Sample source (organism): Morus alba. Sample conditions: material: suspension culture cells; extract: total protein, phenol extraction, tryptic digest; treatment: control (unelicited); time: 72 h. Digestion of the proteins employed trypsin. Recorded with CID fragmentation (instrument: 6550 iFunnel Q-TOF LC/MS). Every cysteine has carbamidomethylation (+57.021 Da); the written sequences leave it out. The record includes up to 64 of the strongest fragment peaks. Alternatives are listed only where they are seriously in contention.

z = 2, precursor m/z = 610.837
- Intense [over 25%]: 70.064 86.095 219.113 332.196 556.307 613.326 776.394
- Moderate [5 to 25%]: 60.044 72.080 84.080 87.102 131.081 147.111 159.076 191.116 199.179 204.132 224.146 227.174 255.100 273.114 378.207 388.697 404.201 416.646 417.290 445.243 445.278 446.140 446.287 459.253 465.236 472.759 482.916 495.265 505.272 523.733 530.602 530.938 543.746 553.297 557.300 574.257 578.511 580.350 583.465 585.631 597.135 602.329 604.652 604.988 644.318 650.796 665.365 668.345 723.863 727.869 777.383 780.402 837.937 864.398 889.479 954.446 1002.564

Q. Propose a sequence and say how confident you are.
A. AFLLYGPPGTGK - 0.99

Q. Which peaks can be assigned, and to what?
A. {"70.06": "imm(P)", "84.08": "imm(K-NH3)", "86.10": "imm(L/I)", "131.08": "GT-CO internal", "147.11": "y1", "159.08": "GT internal", "191.12": "a2", "199.18": "LL-CO internal", "204.13": "y2", "219.11": "b2", "227.17": "LL internal", "332.20": "b3", "388.70": "y8++", "445.24": "y9++", "445.28": "b4", "459.25": "y5", "556.31": "y6", "602.33": "precursor-NH3++", "613.33": "y7", "665.37": "b6", "776.39": "y8", "889.48": "y9", "1002.56": "y10"}

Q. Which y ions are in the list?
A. y1, y2, y5, y6, y7, y8, y9 and y10.